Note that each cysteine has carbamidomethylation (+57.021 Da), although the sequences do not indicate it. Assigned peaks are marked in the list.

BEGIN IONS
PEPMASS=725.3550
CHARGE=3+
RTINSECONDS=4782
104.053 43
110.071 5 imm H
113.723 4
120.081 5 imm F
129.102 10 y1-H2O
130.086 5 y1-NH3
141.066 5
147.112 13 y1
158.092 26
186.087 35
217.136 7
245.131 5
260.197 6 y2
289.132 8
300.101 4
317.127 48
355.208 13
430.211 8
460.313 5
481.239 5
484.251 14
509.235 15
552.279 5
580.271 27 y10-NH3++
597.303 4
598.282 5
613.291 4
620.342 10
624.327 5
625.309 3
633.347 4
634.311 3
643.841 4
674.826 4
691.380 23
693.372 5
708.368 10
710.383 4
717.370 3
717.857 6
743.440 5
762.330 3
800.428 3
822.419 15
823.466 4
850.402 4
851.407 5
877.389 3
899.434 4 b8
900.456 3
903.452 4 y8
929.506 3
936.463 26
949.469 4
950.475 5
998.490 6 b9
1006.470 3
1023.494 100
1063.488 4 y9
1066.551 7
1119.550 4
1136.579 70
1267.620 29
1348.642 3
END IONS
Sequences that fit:
  EGIHDVTFVLCNTDNQALK | good
Elemental formula: C93H148N26O32S | Monoisotopic mass: 2173.0474 Da | Share of listed intensity explained: 12% | Neutral mass: 2173.043 Da

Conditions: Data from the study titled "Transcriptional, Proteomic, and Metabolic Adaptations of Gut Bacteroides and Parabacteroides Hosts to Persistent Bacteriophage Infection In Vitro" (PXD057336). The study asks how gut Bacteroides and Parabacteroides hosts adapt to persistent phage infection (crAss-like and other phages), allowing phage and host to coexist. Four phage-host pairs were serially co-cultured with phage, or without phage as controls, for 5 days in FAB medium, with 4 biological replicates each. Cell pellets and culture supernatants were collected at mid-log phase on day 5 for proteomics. Enzyme used for proteolysis: trypsin. Setup: Orbitrap Exploris 480, HCD.